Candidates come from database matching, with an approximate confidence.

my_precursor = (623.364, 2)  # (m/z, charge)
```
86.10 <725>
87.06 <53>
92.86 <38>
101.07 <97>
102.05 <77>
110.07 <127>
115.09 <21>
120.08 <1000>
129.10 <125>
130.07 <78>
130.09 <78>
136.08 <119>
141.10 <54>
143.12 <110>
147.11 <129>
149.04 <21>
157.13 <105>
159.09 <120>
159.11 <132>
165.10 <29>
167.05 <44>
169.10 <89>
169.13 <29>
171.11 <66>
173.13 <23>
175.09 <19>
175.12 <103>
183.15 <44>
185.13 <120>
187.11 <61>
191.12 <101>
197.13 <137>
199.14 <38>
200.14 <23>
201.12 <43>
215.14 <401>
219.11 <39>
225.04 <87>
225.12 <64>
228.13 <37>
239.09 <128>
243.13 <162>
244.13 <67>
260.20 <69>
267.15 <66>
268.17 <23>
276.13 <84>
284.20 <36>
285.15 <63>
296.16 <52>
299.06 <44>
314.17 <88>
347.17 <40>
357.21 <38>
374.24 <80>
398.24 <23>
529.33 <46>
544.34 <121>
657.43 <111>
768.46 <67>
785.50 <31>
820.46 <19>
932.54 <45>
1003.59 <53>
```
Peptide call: ELAFQLGLNLK
Estimated confidence: tentative, 50%
Alternative assignments: ELAFQLGLNIK (tentative, 50%)
Mass alone cannot separate the I and L versions.
Precursor neutral mass: 1244.713 Da
What each peak is, taking the likeliest candidate: 86.10 [immonium L/I], 87.06 [immonium N], 101.07 [immonium Q], 102.05 [a1+], 120.08 [immonium F], 129.10 [y1-H2O+], 130.09 [y1-NH3+], 143.12 [int. LG-CO], 147.11 [y1+], 157.13 [int. LA-CO], 171.11 [int. LG], 185.13 [int. LA], 191.12 [int. AF-CO], 200.14 [int. LN-CO], 215.14 [a2+], 219.11 [int. AF], 225.12 [b2-H2O+], 228.13 [int. LN], 243.13 [b2+], 260.20 [y2+], 276.13 [int. FQ], 284.20 [int. LGL], 285.15 [int. GLN], 296.16 [b3-H2O+], 314.17 [b3+], 347.17 [int. AFQ], 357.21 [y3-NH3+], 374.24 [y3+], 398.24 [int. LGLN], 544.34 [y5+], 657.43 [y6+], 768.46 [y7-NH3+], 785.50 [y7+], 1003.59 [y9+]

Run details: The sample: organism: bioreactor microbial community (Methylocystis, Pseudoxanthomonas, Meiothermus); treatment: methane with selenate as electron acceptor. The peptides come from proteins digested with trypsin. Mass spectrometer: Q Exactive Plus. Fragmentation method: HCD.